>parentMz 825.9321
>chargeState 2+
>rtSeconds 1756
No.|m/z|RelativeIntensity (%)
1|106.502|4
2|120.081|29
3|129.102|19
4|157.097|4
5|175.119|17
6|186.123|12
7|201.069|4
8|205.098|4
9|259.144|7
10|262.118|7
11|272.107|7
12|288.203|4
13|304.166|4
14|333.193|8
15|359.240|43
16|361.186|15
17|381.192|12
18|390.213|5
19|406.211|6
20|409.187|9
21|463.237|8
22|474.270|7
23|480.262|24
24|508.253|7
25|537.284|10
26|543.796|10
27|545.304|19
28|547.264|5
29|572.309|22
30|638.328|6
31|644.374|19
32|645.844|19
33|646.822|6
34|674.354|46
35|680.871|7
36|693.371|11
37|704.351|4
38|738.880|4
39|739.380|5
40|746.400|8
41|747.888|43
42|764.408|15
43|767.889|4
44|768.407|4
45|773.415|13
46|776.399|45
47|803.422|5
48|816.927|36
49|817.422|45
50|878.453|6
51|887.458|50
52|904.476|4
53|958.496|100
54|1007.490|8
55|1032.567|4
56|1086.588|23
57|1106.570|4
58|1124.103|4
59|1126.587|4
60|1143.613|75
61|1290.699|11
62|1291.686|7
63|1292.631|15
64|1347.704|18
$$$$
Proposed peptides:
1. VGFGFGKANEVADAIR: very strong
Calculated monoisotopic mass: 1649.8526 Da | Error: -1.8 ppm | Share of listed intensity explained: 89% | Cleavages seen: 15 of 15 | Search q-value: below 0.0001 | Protein match: Small ribosomal subunit protein uS5 (rpsE, B2UQM7) | Location: 42-57 | Observed mass: 1649.850 Da | Stretches of unproven order: none
Fragment matches: {"175.119": "y1", "288.203": "y2", "359.240": "y3", "474.270": "y4", "545.304": "y5", "644.374": "y6", "773.415": "y7", "887.458": "y8", "958.496": "y9", "1086.588": "y10", "543.796": "y10^2", "1143.613": "y11", "572.309": "y11^2", "645.844": "y12^2", "1347.704": "y13", "674.354": "y13^2", "747.888": "y14^2", "776.399": "y15^2", "157.097": "b2", "304.166": "b3", "361.186": "b4", "508.253": "b5", "693.371": "b7", "764.408": "b8", "878.453": "b9", "1007.490": "b10", "1106.570": "b11", "1292.631": "b13", "646.822": "b13^2", "738.880": "b15^2", "1126.587": "y11-17", "739.380": "y14-17^2", "767.889": "y15-17^2", "547.264": "b6-18", "746.400": "b8-18", "129.102": "a2", "333.193": "a4", "480.262": "a5", "816.927": "parent-18^2", "817.422": "parent-17^2", "186.123": "internal-GK", "205.098": "internal-GF", "262.118": "internal-GFG", "390.213": "internal-GFGK", "409.187": "internal-GFGF", "120.081": "imm F"}

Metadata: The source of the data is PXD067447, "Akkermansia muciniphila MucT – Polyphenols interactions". The sample under study is from Akkermansia muciniphila ATCC BAA-835. Experimental condition: strain: MucT (ATCC BAA-835); material: cells; medium: basal medium; treatment: vehicle control; time: 21 h. Proteins were proteolysed with trypsin. Acquisition details: instrument Orbitrap Exploris 480, fragmentation HCD.